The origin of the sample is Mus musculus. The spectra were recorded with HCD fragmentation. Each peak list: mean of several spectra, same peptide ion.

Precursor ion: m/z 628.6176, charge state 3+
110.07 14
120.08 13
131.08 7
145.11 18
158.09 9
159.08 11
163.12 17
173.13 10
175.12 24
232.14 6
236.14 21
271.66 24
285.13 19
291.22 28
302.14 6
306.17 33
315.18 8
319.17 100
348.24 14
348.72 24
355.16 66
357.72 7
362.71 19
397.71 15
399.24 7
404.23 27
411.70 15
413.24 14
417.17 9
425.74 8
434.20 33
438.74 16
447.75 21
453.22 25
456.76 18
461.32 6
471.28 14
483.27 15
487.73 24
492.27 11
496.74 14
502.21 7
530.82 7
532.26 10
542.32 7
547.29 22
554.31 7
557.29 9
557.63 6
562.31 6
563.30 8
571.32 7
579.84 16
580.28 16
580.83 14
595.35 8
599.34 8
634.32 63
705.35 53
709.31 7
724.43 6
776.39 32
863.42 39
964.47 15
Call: [iTRAQ4plex]-SRT[Phospho]AS[Phospho]LTSAASIDGSR (0.80) / [iTRAQ4plex]-S[Phospho]RTAS[Phospho]LTSAASIDGSR (0.20)
Localization is not certain.
Source protein: Protein NDRG2 (Ndrg2, Q9QYG0)
Assigned peaks for the first candidate: 131.08 is internal SA-CO; 145.11 is intact tag; 158.09 is y1-NH3; 159.08 is internal SA; 175.12 is y1; 232.14 is b1; 236.14 is b3-H3PO4^2+; 271.66 is b4-H3PO4^2+; 285.13 is b3^2+; 302.14 is y3-NH3; 319.17 is y3; 355.16 is b5-H3PO4^2+; 411.70 is b6-H3PO4^2+; 417.17 is y4-NH3; 434.20 is y4; 471.28 is b3-H3PO4; 502.21 is b7-H2O^2+; 542.32 is b4-H3PO4; 547.29 is y5; 634.32 is y6; 705.35 is y7; 709.31 is b5-H3PO4; 776.39 is y8; 863.42 is y9; 964.47 is y10